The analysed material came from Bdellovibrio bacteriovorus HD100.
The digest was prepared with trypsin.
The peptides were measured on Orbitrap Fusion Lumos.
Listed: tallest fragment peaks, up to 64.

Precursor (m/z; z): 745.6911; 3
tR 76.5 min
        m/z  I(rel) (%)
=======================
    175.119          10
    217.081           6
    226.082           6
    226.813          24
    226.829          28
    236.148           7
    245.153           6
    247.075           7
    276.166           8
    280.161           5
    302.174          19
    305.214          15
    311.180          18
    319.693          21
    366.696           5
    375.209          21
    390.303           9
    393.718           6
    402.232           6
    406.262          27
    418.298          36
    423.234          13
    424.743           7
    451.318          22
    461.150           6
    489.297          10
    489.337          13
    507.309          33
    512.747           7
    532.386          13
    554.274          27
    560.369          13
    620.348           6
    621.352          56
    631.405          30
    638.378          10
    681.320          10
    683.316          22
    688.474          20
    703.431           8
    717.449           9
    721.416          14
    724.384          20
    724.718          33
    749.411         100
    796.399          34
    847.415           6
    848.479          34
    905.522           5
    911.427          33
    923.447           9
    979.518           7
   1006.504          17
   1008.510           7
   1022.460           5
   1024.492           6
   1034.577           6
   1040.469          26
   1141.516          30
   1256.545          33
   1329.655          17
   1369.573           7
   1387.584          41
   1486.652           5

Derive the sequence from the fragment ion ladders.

Precursor neutral mass is 2234.051 Da (m/z 745.6911, charge state 3+).

Reading the y ions from the C-terminus, with water plus a proton (19.018) as the start:
y1 175.119: +156.101 = R
y2 276.166: +101.047 = T
y3 423.234: +147.068 = F
y4 554.274: +131.040 = M
y5 683.316: +129.042 = E
y6 796.399: +113.083 = L/I
y7 911.427: +115.028 = D
y8 1040.469: +129.042 = E
y9 1141.516: +101.047 = T
y10 1256.545: +115.029 = D
y11 1387.584: +131.039 = M
y12 1486.652: +99.068 = V
Spacing between the final y ion and MH+: 748.41 = an unassigned stretch

b ladder, starting at 1.007 for a proton, read from the N-terminus:
b1 406.262: +405.255 = T with the terminal +304.21
b2 507.309: +101.047 = T
b3 621.352: +114.043 = N
b4 749.411: +128.059 = Q
b5 848.479: +99.068 = V
b6 979.518: +131.039 = M

(+304.21)-TTNQVMDTEDLEMFTR matches; calculated mass 2234.052 Da. These steps cannot tell L from I.

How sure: 0.99
Fragment assignments:
b(4) 749.41
b(3) 621.35
y(11) 1387.58
b(5) 848.48
y(6) 796.40
b(2) 507.31
y(7) 911.43
y(10) 1256.55
y(9) 1141.52
b(1) 406.26
y(4) 554.27
y(8) 1040.47
y(5) 683.32
whole tag 305.21
a(4) 721.42
y(3) 423.23
b(2)-H2O 489.30
y(1) 175.12
y(2) 276.17
y(11)-H2O 1369.57
MD internal 247.08
b(6) 979.52
DT internal 217.08
DTED internal 461.15
y(8)-H2O 1022.46
y(12) 1486.65